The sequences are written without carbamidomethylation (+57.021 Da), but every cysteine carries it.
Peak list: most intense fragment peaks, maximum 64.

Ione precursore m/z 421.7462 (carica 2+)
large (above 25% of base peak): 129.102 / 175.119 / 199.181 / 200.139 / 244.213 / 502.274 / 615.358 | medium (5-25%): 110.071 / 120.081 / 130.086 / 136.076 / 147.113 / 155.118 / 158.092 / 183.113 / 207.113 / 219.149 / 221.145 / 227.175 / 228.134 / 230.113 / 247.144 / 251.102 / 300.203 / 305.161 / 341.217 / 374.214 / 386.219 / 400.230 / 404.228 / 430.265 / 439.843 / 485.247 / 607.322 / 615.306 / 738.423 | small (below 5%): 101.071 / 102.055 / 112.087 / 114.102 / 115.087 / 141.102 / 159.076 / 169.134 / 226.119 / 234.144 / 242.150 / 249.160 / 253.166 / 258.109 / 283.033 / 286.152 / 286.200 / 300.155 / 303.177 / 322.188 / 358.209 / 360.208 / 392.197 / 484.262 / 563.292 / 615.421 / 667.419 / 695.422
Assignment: NLIQAQR
Reliability: secure, 99%
PTMs: none
Formula: C35H63N13O11
Calculated monoisotopic mass: 841.4770 Da
Mass error: +1.0 ppm
Matched intensity: 47%
Bonds covered: 5 of 6
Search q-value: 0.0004
From protein: Calponin-homology (CH) domain-containing protein (EHI_154330, C4M596)
Position in protein: 388-394
Taxon: Entamoeba histolytica
Observed mass: 841.478 Da
Annotated peaks:
175.12,y1
303.18,y2
374.21,y3
502.27,y4
615.36,y5
228.13,b2
341.22,b3
158.09,y1-NH3
286.15,y2-NH3
484.26,y4-H2O
485.25,y4-NH3
200.14,a2
199.18,int LI-CO
227.18,int LI
242.15,int IQ
101.07,imm(Q)
112.09,imm(R-NH3)

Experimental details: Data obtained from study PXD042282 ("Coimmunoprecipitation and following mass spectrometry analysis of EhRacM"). The sample material stems from Entamoeba histolytica HM-1:IMSS. Proteolytic enzyme: trypsin. Which instrument? Orbitrap Fusion Lumos.